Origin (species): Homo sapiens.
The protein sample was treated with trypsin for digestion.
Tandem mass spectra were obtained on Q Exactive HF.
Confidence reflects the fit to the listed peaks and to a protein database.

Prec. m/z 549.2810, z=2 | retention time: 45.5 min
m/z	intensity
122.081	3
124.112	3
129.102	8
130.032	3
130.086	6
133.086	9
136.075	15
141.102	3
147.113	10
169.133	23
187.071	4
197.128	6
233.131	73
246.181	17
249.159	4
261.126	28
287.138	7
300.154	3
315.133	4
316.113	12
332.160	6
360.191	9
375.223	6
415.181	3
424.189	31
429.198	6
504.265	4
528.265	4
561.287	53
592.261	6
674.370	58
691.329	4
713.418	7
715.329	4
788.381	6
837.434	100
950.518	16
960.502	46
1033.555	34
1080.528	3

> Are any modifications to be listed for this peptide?
Yes, the peptide has oxidation on M1.

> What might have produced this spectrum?
M(ox)LVDFLSEK - very high

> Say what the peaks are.
147.113  y1
837.434  y7
950.518  y8
261.126  b2
360.191  b3
129.102  y1-H2O
130.086  y1-NH3
197.128  b2-CH4SO
233.131  a2